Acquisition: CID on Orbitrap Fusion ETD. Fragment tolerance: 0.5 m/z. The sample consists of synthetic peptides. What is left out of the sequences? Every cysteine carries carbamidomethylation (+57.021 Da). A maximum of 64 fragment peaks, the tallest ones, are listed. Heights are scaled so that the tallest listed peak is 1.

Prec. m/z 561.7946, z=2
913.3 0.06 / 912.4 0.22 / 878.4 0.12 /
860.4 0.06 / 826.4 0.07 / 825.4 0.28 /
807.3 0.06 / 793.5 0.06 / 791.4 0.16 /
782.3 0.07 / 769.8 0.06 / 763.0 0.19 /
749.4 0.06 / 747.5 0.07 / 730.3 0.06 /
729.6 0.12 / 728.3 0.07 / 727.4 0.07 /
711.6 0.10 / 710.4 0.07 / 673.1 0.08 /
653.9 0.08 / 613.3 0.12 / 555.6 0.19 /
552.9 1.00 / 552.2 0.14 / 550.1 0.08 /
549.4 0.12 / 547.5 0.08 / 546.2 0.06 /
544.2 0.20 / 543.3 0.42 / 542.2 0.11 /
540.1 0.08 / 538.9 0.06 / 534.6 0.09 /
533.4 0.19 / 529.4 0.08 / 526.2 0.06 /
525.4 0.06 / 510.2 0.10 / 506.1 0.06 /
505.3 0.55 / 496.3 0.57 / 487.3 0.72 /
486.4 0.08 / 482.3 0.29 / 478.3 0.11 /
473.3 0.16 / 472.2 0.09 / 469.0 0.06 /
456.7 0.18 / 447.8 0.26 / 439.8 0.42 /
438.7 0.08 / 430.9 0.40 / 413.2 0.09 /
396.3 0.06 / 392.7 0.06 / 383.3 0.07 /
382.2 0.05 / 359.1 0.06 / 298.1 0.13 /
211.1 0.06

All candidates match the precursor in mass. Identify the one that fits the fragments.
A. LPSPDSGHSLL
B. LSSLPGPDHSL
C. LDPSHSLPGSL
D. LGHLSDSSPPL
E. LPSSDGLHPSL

The peptide is LPSPDSGHSLL (A). b and y ions that find a matching peak: 18 for A, 3 for B, 7 for C, 5 for D and 9 for E.

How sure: confident, 99%
Marked peaks: 552.9 is p-H2O++, 496.3 is b10++ or y10-H2O++, 505.3 is y10++, 439.8 is b9++, 482.3 is a5, 825.4 is y8, 447.8 is y9-H2O++, 912.4 is y9, 456.7 is y9++, 791.4 is b8, 298.1 is b3, 878.4 is b9, 613.3 is y6, 510.2 is b5, 413.2 is y8++, 710.4 is y7-H2O, 826.4 is y8 13C, 860.4 is b9-H2O, 913.3 is y9 13C, 526.2 is y5, 807.3 is y8-H2O, 211.1 is b2